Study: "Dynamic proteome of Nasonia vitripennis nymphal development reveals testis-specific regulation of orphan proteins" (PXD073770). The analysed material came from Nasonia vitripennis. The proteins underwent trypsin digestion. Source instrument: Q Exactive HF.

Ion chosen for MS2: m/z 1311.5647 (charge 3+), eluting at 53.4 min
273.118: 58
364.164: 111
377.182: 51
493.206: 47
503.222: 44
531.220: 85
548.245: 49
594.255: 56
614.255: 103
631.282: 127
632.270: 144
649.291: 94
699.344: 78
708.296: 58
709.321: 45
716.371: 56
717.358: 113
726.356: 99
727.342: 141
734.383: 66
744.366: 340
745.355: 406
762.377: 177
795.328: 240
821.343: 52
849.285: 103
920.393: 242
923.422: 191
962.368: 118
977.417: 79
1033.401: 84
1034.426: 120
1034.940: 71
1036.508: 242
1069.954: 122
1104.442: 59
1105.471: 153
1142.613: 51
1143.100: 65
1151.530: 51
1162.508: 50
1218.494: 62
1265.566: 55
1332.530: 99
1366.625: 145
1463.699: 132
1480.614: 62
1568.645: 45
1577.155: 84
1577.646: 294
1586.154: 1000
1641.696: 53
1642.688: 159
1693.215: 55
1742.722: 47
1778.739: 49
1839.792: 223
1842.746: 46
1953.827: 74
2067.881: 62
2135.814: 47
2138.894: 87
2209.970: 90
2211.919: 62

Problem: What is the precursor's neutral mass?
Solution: The m/z less the proton mass (1.00728), all multiplied by 3, is 3931.672 Da.

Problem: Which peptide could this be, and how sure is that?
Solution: AGFTGNTLPNSC(+57.02)C(+57.02)TEIAANNPTC(+57.02)DTNDIKSNTEGC(+57.02)K
Confidence: 0.99

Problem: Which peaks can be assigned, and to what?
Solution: internal TGN at 273.118 | y3 at 364.164 | b4 at 377.182 | y4 at 493.206 | b6-NH3 at 531.220 | b6 at 548.245 | y5 at 594.255 | b7-H2O at 631.282 | b7-NH3 at 632.270 | b7 at 649.291 | y6 at 708.296 | a8 at 734.383 | b8-H2O at 744.366 | b8-NH3 at 745.355 | b8 at 762.377 | y7 at 795.328 | y14++ at 821.343 | y16++ at 920.393 | y8 at 923.422 | y17++ at 977.417 | y18++ at 1034.426 | y9 at 1036.508 | y19++ at 1069.954 | y20++ at 1105.471 | y10 at 1151.530 | y11 at 1265.566 | y12 at 1366.625 | y26++ at 1480.614 | y28-H2O++ at 1577.155 | y28-NH3++ at 1577.646 | y28++ at 1586.154 | y14 at 1641.696 | y29++ at 1642.688 | y30++ at 1693.215 | y15 at 1742.722 | y32++ at 1778.739 | y16 at 1839.792 | y17 at 1953.827 | y18 at 2067.881 | y19 at 2138.894

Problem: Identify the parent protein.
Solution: Tetraspanin (A0A7M7LM93), residues 156 to 191.

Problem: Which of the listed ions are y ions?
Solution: y3, y4, y5, y6, y7, y8, y9, y10, y11, y12, y14, y15, y16, y17, y18, y19, y20, y26, y28, y29, y30 and y32.

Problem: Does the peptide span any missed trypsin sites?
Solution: 1, namely after K29.